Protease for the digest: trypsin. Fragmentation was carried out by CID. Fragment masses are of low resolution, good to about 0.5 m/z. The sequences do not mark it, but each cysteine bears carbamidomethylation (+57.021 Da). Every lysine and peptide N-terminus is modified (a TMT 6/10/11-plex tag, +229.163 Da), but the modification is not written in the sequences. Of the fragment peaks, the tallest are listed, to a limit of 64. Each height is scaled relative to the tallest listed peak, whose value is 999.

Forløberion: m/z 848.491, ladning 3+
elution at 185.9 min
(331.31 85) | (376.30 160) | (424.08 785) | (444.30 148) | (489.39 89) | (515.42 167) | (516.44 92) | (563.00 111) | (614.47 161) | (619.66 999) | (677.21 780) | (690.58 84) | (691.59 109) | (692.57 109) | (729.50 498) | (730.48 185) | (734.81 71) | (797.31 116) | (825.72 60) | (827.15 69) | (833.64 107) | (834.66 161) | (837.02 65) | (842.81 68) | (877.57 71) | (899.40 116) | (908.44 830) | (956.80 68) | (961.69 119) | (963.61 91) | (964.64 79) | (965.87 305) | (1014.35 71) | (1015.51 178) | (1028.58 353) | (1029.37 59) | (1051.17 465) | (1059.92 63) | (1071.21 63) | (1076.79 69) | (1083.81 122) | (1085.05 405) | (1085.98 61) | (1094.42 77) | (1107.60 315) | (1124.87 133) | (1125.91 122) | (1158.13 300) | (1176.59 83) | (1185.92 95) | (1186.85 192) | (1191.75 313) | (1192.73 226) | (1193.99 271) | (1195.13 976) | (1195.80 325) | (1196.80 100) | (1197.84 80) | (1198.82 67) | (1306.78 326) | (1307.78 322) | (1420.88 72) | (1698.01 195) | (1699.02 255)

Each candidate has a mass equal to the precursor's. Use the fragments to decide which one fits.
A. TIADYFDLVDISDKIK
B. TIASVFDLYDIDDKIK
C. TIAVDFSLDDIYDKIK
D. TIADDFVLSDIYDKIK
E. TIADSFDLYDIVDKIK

Option C.

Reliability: 0.99
Fragment assignments: {"331.31": "b1", "376.30": "y1", "424.08": "y3^2", "444.30": "b2", "489.39": "y2", "515.42": "b3", "563.00": "y5^2", "614.47": "b4", "619.66": "y6^2", "677.21": "y13^3 or y7^2", "729.50": "b5", "730.48": "b5 isotope", "734.81": "y8^2", "825.72": "y10-H2O^2", "834.66": "y10^2", "842.81": "parent-H2O^3", "908.44": "y11^2", "956.80": "y12-H2O^2", "961.69": "y4", "963.61": "b7", "965.87": "y12^2", "1015.51": "y13^2", "1076.79": "b8", "1085.05": "b15^2", "1107.60": "y15^2", "1124.87": "y5", "1191.75": "b9", "1192.73": "b9 isotope", "1306.78": "b10", "1307.78": "b10 isotope", "1698.01": "b13", "1699.02": "b13 isotope"}